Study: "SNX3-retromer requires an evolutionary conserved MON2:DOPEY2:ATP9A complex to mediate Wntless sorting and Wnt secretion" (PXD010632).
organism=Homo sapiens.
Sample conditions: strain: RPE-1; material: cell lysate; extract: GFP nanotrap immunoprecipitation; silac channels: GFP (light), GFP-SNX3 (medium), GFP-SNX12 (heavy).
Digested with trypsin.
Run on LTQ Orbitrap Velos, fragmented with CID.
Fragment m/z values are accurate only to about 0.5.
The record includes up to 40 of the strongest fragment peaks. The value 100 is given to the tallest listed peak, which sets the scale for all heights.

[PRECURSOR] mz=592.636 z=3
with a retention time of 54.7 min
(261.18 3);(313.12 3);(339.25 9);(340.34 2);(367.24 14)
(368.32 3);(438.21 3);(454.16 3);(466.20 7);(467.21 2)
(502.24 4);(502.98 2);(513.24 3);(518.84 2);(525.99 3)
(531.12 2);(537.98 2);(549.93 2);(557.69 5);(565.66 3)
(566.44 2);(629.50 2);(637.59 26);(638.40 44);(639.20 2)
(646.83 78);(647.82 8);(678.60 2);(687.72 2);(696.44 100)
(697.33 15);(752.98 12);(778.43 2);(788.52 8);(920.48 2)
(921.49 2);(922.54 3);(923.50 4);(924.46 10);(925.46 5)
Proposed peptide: EAALVQQEEEK[+8.0142]AEQR[+10.0083]
Reliability: 99%
PTMs: a heavy SILAC label on K11 and a heavy SILAC label on R15; Cleavages seen: 7 of 14; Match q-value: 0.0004; Taxon: Homo sapiens; Neutral mass: 1774.886 Da; Residues the ladder does not order: E1-A2, Q6-E8, E9-K11, A12-E13, Q14-R15
Peak annotations:
y2: 313.12
b4-H2O: 367.24
b4-H2O isotope: 368.32
y7^2+: 454.16
b5-H2O: 466.20
b5-H2O isotope: 467.21
y4: 513.24
y10^2+: 646.83
y11^2+: 696.44
y12^2+: 752.98
y13^2+: 788.52